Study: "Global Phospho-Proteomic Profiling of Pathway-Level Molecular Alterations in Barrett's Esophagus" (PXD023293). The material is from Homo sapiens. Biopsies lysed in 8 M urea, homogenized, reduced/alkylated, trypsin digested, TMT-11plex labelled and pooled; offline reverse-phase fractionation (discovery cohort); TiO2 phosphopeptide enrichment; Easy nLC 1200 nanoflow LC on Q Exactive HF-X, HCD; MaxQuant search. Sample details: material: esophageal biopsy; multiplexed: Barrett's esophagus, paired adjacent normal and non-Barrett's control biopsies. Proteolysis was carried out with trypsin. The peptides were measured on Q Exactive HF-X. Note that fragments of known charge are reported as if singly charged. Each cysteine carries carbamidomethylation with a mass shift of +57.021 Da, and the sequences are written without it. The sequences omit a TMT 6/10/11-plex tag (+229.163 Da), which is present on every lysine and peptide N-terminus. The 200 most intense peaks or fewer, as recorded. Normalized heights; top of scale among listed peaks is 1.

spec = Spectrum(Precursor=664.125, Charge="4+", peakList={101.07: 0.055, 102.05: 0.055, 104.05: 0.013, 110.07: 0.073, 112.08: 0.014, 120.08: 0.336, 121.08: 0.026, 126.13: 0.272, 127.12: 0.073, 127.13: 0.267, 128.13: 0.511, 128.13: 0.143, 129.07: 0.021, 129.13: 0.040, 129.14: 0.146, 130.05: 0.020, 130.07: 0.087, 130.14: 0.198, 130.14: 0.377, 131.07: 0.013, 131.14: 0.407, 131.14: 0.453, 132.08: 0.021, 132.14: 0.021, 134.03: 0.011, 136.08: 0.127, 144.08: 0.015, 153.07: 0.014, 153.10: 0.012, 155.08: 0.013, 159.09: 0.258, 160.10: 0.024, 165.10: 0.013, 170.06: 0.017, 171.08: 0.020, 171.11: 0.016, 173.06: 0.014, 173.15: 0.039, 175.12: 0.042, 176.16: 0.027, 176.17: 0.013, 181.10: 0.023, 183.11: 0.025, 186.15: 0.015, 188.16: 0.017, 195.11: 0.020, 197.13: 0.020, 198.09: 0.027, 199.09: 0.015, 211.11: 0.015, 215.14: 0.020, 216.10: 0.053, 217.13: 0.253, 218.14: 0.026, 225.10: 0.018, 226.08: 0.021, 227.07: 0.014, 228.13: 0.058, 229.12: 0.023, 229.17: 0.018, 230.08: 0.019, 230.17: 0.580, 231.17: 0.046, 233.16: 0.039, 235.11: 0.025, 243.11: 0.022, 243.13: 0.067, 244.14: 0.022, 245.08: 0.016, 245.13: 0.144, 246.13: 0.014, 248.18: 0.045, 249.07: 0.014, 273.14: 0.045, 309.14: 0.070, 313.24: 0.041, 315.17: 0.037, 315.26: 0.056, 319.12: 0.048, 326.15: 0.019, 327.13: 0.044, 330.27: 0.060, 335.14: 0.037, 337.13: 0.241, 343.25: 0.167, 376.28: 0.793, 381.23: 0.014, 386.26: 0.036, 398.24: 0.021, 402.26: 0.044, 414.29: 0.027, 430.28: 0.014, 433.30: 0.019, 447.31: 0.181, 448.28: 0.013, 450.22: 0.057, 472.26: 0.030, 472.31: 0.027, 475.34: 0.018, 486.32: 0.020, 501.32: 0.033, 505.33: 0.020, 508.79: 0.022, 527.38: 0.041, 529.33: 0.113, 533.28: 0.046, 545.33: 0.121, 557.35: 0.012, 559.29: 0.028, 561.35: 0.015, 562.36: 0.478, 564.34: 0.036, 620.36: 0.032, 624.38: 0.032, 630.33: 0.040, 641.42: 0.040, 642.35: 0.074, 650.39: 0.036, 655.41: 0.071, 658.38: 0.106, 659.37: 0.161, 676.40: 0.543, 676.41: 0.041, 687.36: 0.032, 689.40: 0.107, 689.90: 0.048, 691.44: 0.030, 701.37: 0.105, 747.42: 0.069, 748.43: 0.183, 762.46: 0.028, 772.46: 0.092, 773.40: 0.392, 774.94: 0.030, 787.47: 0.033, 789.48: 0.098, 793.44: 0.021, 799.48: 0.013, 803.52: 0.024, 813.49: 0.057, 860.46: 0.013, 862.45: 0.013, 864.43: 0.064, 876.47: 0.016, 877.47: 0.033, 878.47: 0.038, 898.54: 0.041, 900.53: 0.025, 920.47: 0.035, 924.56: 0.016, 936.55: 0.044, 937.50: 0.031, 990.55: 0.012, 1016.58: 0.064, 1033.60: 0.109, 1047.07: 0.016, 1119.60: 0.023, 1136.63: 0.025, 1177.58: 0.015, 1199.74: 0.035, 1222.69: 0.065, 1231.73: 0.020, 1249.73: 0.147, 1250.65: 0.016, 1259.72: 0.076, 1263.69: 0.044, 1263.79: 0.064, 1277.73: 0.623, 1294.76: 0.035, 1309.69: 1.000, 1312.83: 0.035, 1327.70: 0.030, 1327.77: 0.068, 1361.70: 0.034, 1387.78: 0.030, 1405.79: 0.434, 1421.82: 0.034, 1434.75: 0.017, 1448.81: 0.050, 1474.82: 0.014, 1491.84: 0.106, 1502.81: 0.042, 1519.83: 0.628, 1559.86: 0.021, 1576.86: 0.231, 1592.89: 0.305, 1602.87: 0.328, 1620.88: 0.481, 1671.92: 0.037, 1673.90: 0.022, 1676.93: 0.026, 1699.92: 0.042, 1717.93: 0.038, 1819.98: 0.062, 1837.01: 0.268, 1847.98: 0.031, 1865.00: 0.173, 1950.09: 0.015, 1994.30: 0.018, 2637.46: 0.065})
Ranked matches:
- LWEDFKQNTPFLNWK | firm, 99%
Modified residues: only the fixed ones
Protein match: Dermokine (DMKN, Q6E0U4)
Measured neutral mass: 2652.471 Da
Marked peaks: {"376.28": "y1", "562.36": "y2", "676.40": "y3", "789.48": "y4", "936.55": "y5", "1033.60": "y6", "343.25": "b1", "529.33": "b2", "658.38": "b3", "773.40": "b4", "920.47": "b5", "1277.73": "b6", "1405.79": "b7", "1519.83": "b8", "1620.88": "b9", "1717.93": "b10", "1865.00": "b11", "545.33": "y2-NH3", "659.37": "y3-NH3", "772.46": "y4-NH3", "1016.58": "y6-NH3", "508.79": "y6-NH3++", "1259.72": "b6-H2O", "1387.78": "b7-H2O", "1502.81": "b8-NH3", "1602.87": "b9-H2O", "1699.92": "b10-H2O", "1847.98": "b11-NH3", "315.26": "a1", "1249.73": "a6", "1491.84": "a8", "1592.89": "a9", "1837.01": "a11", "198.09": "int NT-H2O", "216.10": "int NT", "217.13": "int PF-CO", "227.07": "int ED-H2O", "228.13": "int LN", "243.11": "int QN", "245.08": "int ED", "245.13": "int PF", "472.26": "int PFLN", "486.32": "int KQ", "505.33": "int FK", "620.36": "int DFK", "748.43": "int DFKQ", "101.07": "imm. Q", "102.05": "imm. E", "120.08": "imm. F", "159.09": "imm. W", "230.17": "whole tag", "126.13": "reporter", "127.12": "reporter", "127.13": "reporter", "128.13": "reporter", "128.13": "reporter", "129.13": "reporter", "129.14": "reporter", "130.14": "reporter", "130.14": "reporter", "131.14": "reporter", "131.14": "reporter", "121.08": "imm. F 13C", "132.14": "reporter 13C", "160.10": "imm. W 13C", "218.14": "int PF-CO 13C", "231.17": "whole tag 13C", "246.13": "int PF 13C"}